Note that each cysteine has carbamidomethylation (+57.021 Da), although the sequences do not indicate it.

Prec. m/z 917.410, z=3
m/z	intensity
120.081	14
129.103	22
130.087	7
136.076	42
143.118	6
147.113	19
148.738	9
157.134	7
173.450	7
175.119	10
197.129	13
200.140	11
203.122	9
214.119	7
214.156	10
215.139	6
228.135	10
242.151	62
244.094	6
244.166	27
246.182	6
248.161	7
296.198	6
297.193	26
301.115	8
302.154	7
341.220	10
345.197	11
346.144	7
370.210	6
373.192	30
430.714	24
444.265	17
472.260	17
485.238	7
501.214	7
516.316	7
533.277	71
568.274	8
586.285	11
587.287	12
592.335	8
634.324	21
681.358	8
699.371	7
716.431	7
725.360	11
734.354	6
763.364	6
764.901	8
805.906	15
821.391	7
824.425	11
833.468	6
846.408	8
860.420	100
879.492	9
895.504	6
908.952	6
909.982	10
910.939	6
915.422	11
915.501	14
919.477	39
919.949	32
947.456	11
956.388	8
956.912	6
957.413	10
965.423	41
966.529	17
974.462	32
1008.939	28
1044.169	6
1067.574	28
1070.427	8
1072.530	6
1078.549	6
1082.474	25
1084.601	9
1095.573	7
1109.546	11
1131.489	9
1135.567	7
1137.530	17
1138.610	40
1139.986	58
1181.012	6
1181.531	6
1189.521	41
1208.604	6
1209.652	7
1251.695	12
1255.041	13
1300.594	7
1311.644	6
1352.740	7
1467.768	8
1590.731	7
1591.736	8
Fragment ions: 147.113 -> y1 +K | 248.161 -> y2 +T | 533.277 -> y5 +PGM | 634.324 -> y6 +T | 763.364 -> y7 +E | 860.420 -> y8 +P | 430.714 -> y8^2+ | 974.462 -> y9 +N | 1137.530 -> y10 +Y | 1300.594 -> y11 +Y | 965.423 -> y16^2+ | 1008.939 -> y17^2+ +S | 1082.474 -> y18^2+ +F | 1139.986 -> y19^2+ +D | 1189.521 -> y20^2+ +V | 1255.041 -> y21^2+ +M | 242.151 -> b3 +AGL | 373.192 -> b4 +M | 472.260 -> b5 +V | 587.287 -> b6 +D | 734.354 -> b7 +F | 821.391 -> b8 +S | 129.103 -> y1-18 | 130.087 -> y1-17 | 956.912 -> y16-17^2+ | 1181.012 -> y20-17^2+ | 214.156 -> a3 | 345.197 -> a4 | 444.265 -> a5 | 302.154 -> int GLM | 346.144 -> int MVD | 501.214 -> int PCDK | 120.081 -> F immonium | 136.076 -> Y immonium | 957.413 -> y16-17^2+ isotope
Likeliest peptide: AGLMVDFSPCDKEYYNPETPGMTK, 99%
Theoretical neutral mass: 2749.2074 Da
Stretches of unproven order: A1-L3, P9-E13, P20-M22

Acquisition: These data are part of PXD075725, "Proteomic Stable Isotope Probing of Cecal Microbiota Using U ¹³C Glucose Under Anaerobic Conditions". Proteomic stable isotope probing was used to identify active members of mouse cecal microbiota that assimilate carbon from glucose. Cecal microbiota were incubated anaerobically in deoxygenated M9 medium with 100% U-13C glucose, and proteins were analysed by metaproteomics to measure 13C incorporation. The sample: organism: mouse cecal microbiota; treatment: 100% U-13C glucose labelling; medium: deoxygenated M9 medium with 0.3 g/L sodium thioglycolate; setting: anaerobic incubation. The digest was prepared with trypsin. MS instrument: Orbitrap Fusion Lumos | fragmentation: HCD.